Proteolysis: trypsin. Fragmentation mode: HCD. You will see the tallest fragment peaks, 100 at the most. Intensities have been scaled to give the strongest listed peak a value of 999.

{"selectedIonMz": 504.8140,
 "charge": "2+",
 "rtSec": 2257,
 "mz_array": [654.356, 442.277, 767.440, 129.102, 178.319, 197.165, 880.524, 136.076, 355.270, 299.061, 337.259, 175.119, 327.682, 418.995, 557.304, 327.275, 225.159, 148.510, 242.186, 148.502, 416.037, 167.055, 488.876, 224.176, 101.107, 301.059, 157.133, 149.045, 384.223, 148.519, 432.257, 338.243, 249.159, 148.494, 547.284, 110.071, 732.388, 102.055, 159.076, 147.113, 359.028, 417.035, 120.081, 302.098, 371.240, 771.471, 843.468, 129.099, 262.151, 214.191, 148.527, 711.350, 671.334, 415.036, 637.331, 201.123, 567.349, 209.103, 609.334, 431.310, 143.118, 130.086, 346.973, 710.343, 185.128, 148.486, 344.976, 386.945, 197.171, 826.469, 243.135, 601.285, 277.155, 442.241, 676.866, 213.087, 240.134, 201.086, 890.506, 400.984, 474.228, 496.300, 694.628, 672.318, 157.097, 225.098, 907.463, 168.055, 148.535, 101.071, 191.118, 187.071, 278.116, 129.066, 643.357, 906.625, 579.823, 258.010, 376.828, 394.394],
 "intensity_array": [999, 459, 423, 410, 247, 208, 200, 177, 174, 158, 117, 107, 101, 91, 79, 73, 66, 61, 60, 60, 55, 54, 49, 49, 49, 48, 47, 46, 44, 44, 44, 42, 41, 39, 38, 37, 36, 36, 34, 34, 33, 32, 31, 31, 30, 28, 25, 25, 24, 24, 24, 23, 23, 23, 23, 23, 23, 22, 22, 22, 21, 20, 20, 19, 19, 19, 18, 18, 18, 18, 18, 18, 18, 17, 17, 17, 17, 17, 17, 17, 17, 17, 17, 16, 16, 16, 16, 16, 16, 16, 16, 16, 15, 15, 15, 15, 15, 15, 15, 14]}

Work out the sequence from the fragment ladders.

The precursor has m/z 504.8140 and charge 2+, which gives a neutral mass of 1007.613 Da.

y ladder, read from the C-terminal end, beginning with water plus a proton (19.018):
y1 175.119: +156.101 = R
y3 371.240: +196.121 = a gap, perhaps P + V
y4 442.277: +71.037 = A
y5 557.304: +115.027 = D
y6 654.356: +97.052 = P
y7 767.440: +113.084 = L/I
y8 880.524: +113.084 = L/I
From the last y ion to the whole peptide (MH+): 128.10 = K

b ladder from the N-terminus, baseline proton = 1.007:
b2 242.186: +241.179 = a gap, perhaps K + L/I
b3 355.270: +113.084 = L/I
b5 567.349: +212.079 = a gap, perhaps D + P

That gives KLLPDA{196.121}R; these steps do not settle the rest. Each L may be isoleucine.

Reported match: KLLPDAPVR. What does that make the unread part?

196.121: PV, 196.121 by calculation
Peptide mass: 1007.613 Da (calculated).

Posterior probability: 99%
Peak annotations: a1 = 101.107, internal DA-28 = 159.076, y1 = 175.119, internal DA = 187.071, internal PD = 213.087, a2 = 214.191, b2-18 = 224.176, b2-17 = 225.159, b2 = 242.186, a3 = 327.275, y6^2+ = 327.682, b3-18 = 337.259, b3-17 = 338.243, b3 = 355.270, y3 = 371.240, y7^2+ = 384.223, y8-17^2+ = 432.257, y4 = 442.277, precursor-17^2+ = 496.300, y5 = 557.304, b5 = 567.349, y6-17 = 637.331, y6 = 654.356, y7 = 767.440, y8 = 880.524